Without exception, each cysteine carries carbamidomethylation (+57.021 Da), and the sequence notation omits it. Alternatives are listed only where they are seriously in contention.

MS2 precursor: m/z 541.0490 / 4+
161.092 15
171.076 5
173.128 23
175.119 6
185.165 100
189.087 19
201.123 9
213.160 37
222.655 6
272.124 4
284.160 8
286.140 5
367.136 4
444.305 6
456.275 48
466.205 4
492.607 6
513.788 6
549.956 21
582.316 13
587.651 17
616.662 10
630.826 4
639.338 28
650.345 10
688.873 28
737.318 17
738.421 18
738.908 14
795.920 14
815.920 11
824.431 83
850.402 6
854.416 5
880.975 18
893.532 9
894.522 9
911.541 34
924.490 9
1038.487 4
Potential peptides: {"LVTSIGDVVNHDPVVGDRLR": "near certain"}
Modifications: none
Monoisotopic mass: 2160.1651 Da
Matched intensity: 90%
Cleavages seen: 13 of 19
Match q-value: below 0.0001
Source protein: Glycogen phosphorylase, brain form (Pygb, Q8CI94)
Species: Mus musculus
Measured neutral mass: 2160.167 Da
Residues the ladder does not order: L1-V2, P13-D17, R18-L19
Annotation:
161.092 15 internal TS-28
171.076 5 internal TS-18
173.128 23 internal VT-28
175.119 6 y1
185.165 100 a2
189.087 19 internal TS
201.123 9 internal VT
213.160 37 b2
222.655 6 y3(2+)
272.124 4 internal GDV
284.160 8 ?
286.140 5 internal IGD
367.136 4 internal NHD
444.305 6 y3
456.275 48 y8(2+)
466.205 4 internal VNHD
492.607 6 y13(3+)
513.788 6 y9(2+)
549.956 21 y15(3+)
582.316 13 y10(2+)
587.651 17 y16(3+)
616.662 10 y17(3+)
630.826 4 y11-17(2+)
639.338 28 y11(2+)
650.345 10 y18(3+)
688.873 28 y12(2+)
737.318 17 ?
738.421 18 ?
738.908 14 ?
795.920 14 y14(2+)
815.920 11 y15-17(2+)
824.431 83 y15(2+)
850.402 6 ?
854.416 5 ?
880.975 18 y16(2+)
893.532 9 y8-18
894.522 9 y8-17
911.541 34 y8
924.490 9 y17(2+)
1038.487 4 ?

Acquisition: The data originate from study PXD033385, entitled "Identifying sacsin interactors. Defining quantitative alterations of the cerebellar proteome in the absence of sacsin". Organisms in this study: Homo sapiens and Mus musculus. Experimental condition: strain: C57BL/6; material: cerebellum; genotype: wild type; extract: whole tissue lysate (8 M urea); method: Orbitrap Exploris 480. Digestion protease: trypsin. The fragments were produced by HCD.